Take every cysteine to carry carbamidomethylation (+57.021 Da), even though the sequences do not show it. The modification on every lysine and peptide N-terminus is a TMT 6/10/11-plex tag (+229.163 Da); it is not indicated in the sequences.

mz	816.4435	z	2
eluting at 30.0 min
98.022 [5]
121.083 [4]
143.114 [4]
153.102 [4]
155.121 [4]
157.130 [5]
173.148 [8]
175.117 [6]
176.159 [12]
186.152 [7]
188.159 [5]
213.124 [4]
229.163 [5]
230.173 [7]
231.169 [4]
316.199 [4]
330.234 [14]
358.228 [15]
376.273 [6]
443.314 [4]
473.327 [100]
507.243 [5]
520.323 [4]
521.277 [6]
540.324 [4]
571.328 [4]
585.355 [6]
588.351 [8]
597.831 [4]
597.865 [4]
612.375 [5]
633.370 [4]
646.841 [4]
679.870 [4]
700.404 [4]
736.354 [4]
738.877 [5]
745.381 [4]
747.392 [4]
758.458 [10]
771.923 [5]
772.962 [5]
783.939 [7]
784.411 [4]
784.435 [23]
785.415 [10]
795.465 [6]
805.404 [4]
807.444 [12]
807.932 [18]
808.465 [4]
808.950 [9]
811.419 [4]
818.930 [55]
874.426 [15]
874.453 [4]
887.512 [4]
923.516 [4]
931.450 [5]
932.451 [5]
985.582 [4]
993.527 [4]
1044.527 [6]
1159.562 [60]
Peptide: QLNCEGLDPK [0.99]
Explained intensity: 50%
Cleavages seen: 8 of 9
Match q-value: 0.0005
Residues whose order the peaks leave open: L2-N3
Fragment annotation: 330.23 = a1, 358.23 = b1, 376.27 = y1, 443.31 = a2, 473.33 = y2, 571.33 = y3-17, 585.36 = b3, 588.35 = y3, 745.38 = b4, 758.46 = y5, 807.44 = precursor-18^2+, 807.93 = precursor-17^2+, 874.43 = b5, 887.51 = y6, 931.45 = b6, 932.45 = b6 iso1, 1044.53 = b7, 1159.56 = b8

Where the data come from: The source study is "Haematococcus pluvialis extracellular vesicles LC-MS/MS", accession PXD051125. Experimental condition: organism: Haematococcus pluvialis; material: extracellular vesicles from culture medium; treatment: high light (350 µmol/m2/s) and sodium acetate (45 mM) stress; extract: exosome protein extraction kit, tryptic peptides; method: TMT labelling, HPLC fractionation, LC-MS/MS. The digesting enzyme was trypsin.